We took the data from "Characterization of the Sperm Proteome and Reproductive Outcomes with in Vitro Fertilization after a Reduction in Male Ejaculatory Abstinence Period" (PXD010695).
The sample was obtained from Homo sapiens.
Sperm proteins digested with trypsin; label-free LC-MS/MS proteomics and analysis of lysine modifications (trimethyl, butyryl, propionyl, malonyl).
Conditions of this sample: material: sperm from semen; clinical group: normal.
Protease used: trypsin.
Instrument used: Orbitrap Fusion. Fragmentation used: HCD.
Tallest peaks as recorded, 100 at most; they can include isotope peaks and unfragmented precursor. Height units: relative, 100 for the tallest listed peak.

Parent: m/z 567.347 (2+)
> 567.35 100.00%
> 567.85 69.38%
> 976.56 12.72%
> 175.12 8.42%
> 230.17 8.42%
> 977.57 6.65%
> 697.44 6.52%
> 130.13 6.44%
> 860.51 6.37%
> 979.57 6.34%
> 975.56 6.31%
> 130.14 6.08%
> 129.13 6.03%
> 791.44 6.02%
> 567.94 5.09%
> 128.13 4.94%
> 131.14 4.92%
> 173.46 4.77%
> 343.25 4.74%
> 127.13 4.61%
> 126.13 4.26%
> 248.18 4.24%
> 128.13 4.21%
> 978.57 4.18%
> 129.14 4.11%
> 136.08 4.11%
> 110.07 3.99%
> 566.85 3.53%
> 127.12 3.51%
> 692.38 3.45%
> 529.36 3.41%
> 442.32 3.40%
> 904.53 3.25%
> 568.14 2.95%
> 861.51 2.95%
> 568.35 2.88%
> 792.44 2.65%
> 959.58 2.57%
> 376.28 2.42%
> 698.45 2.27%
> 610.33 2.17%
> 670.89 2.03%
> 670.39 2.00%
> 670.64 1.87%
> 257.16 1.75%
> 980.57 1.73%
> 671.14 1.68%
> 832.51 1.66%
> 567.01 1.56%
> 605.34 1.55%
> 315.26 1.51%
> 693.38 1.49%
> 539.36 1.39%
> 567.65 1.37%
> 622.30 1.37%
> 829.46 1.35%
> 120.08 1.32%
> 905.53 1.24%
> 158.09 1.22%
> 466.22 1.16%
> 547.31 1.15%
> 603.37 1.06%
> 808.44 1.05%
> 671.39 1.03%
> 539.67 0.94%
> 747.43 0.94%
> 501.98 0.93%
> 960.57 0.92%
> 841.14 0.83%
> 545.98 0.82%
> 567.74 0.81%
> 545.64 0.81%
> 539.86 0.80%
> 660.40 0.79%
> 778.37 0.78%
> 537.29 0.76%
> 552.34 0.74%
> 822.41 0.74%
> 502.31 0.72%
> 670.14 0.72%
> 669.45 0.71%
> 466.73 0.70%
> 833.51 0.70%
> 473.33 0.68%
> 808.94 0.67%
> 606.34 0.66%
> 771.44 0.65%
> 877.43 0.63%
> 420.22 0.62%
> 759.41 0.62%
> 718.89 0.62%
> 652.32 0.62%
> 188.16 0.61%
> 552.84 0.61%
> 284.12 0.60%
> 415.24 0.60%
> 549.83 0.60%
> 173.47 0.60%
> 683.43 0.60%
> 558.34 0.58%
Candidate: [TMT6plex]-LVSPAYVR (0.99)
PTMs: a TMT 6/10/11-plex tag on the N-terminus | Theoretical neutral mass: 1132.6807 Da | Share of listed intensity explained: 72% | Backbone bonds with an ion: 6 of 7 | Taxon: Homo sapiens | Precursor neutral mass: 1132.679 Da
Fragment ions: 126.13 (reporter ion) | 127.12 (reporter ion) | 127.13 (reporter ion) | 128.13 (reporter ion) | 128.13 (reporter ion) | 129.13 (reporter ion) | 129.14 (reporter ion) | 130.13 (reporter ion) | 130.14 (reporter ion) | 131.14 (reporter ion) | 136.08 (imm Y) | 158.09 (y1-NH3) | 175.12 (y1) | 230.17 (tag ion) | 257.16 (y2-NH3) | 315.26 (a1) | 343.25 (b1) | 420.22 (y3-NH3) | 442.32 (b2) | 529.36 (b3) | 558.34 (prec-H2O++) | 567.35 (prec++) | 567.85 (prec++ isotope) | 568.35 (prec++ 2nd isotope) | 605.34 (y5) | 606.34 (y5 isotope) | 669.45 (a5) | 692.38 (y6) | 693.38 (y6 isotope) | 697.44 (b5) | 698.45 (b5 isotope) | 791.44 (y7) | 792.44 (y7 isotope) | 832.51 (a6) | 833.51 (a6 isotope) | 860.51 (b6) | 861.51 (b6 isotope) | 959.58 (b7)